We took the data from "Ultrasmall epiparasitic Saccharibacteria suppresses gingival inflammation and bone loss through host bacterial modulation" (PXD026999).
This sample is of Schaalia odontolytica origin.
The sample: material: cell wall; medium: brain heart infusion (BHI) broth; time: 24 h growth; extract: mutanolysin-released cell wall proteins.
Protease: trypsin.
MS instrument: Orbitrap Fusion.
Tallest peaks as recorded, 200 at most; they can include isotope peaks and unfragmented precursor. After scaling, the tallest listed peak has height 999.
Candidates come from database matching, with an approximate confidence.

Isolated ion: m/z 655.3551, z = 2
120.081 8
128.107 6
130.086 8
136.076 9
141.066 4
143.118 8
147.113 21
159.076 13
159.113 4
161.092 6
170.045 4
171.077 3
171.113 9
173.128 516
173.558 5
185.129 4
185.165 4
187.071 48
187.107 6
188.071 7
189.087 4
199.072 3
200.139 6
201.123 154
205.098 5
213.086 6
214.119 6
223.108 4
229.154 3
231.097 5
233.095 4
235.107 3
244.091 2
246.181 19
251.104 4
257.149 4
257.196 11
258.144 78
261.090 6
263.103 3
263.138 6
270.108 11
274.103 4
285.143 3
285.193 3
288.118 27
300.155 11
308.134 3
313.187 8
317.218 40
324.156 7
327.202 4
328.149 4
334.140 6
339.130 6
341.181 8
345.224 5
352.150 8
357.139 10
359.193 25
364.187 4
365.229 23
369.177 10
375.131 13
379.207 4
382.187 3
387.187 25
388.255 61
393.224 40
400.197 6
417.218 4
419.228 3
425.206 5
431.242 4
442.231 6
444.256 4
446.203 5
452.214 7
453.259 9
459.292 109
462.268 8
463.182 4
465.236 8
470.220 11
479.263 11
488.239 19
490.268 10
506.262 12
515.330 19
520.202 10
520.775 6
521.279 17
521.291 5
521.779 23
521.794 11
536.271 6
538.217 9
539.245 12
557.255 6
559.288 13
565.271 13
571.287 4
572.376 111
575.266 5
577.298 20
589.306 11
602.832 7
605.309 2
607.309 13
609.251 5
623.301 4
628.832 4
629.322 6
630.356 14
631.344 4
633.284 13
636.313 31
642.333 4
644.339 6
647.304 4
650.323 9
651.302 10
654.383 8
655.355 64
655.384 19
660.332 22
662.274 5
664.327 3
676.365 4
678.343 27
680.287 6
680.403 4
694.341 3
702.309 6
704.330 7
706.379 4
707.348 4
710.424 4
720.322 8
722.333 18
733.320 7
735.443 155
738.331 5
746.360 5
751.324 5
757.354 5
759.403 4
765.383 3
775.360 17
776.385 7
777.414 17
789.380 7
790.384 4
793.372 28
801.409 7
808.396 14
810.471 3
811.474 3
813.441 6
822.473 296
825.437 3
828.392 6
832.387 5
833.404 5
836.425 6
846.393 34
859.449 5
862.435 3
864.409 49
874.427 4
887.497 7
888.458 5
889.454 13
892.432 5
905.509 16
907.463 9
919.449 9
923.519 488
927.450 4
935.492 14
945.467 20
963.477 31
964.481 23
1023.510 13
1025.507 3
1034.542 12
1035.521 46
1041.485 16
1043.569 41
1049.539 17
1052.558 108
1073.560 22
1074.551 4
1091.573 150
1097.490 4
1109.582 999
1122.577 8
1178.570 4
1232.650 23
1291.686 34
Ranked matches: {"SLGETSYIAAAVK": "secure, 99%"}
Modifications: none
Formula: C58H96N14O20
Bond coverage: 11 of 12
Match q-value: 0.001
Neutral mass: 1308.696 Da
Order not fixed by the main ion series: S1-L2
Assigned peaks:
m/z 1109.582: y11
m/z 173.128: a2
m/z 923.519: y9
m/z 822.473: y8
m/z 735.443: y7
m/z 201.123: b2
m/z 1091.573: y11-H2O
m/z 572.376: y6
m/z 459.292: y5
m/z 1052.558: y10
m/z 258.144: b3
m/z 655.355: precursor^2
m/z 388.255: y4
m/z 187.071: internal GE
m/z 317.218: y3
m/z 288.118: internal GET
m/z 387.187: b4
m/z 359.193: a4
m/z 147.113: y1
m/z 246.181: y2
m/z 488.239: b5
m/z 905.509: y9-H2O
m/z 159.076: internal GE-CO
m/z 1034.542: y10-H2O
m/z 470.220: b5-H2O
m/z 270.108: internal GET-H2O
m/z 300.155: internal LGE
m/z 369.177: b4-H2O
m/z 136.076: Y immonium
m/z 171.113: internal LG
m/z 453.259: y9-H2O^2
m/z 130.086: y1-NH3
m/z 352.150: internal TSY
m/z 313.187: internal AAAV
m/z 462.268: y9^2
m/z 143.118: internal LG-CO
m/z 465.236: internal TSYI
m/z 720.322: b7-H2O
m/z 602.832: y12-H2O^2
m/z 213.086: internal ET-H2O
m/z 334.140: internal TSY-H2O
m/z 557.255: b6-H2O
m/z 214.119: internal AAA
m/z 161.092: internal TS-CO
m/z 833.404: b8-H2O
m/z 738.331: b7
m/z 231.097: internal ET
m/z 575.266: b6
m/z 189.087: internal TS
m/z 223.108: internal SY-CO
m/z 327.202: internal IAAA
m/z 364.187: internal SYI
m/z 185.129: internal IA
m/z 251.104: internal SY
m/z 171.077: internal TS-H2O
m/z 229.154: y2-NH3
m/z 419.228: internal YIAA